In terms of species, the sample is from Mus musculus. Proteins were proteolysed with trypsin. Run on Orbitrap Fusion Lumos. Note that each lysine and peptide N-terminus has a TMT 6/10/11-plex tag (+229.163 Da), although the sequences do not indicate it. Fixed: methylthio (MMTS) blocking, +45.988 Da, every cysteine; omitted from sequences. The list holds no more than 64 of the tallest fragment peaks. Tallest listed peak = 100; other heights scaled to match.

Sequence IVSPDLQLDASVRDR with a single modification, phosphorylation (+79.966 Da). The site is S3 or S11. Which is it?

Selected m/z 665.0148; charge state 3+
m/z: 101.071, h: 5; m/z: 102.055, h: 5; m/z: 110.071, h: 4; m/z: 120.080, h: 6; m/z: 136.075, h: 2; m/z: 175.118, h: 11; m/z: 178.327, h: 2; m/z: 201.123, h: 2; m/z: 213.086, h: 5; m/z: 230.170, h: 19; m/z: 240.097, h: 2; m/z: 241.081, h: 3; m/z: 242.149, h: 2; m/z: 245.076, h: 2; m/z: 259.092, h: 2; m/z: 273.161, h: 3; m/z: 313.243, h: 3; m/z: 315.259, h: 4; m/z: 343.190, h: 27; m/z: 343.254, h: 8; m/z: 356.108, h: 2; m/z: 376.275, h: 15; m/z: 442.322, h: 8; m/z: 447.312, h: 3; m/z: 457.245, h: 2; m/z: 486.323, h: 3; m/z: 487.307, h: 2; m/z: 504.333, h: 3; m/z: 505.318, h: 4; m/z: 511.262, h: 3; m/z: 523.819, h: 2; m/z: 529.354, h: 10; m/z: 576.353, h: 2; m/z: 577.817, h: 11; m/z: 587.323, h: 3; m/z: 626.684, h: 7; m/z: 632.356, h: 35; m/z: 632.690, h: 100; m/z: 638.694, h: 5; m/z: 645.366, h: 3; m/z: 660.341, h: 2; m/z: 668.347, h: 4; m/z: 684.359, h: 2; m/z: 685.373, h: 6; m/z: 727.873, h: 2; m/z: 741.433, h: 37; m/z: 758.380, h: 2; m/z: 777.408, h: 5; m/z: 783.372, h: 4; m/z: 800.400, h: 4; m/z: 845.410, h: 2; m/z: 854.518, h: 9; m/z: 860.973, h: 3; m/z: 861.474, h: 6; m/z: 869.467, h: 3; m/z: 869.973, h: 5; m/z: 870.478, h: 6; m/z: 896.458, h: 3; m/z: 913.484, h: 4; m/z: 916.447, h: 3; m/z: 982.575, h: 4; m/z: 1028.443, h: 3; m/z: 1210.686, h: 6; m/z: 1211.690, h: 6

The evidence from b3+ at 529.354, b5+ at 741.433 and b6+ at 854.518 fits S11 and not S3. Answer: S11 (IVSPDLQLDAS(ph)VRDR).

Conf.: near certain, 99%
Peak annotations:
741.433	b5+
632.356	prec-H3PO4+++
343.190	y6-H3PO4++
230.170	intact tag
577.817	y10-H3PO4++
175.118	y1+
529.354	b3+
854.518	b6+
343.254	b1+
442.322	b2+
1211.690	b9+ M+1
861.474	b14-H3PO4++ M+1
685.373	y6-H3PO4+
1210.686	b9+
101.071	imm Q
213.086	internal-PD
982.575	b7+
913.484	y8-H3PO4+
800.400	y7-H3PO4+
315.259	a1+
860.973	b14-H3PO4++
273.161	y4++
242.149	internal-LQ
457.245	y8-H3PO4++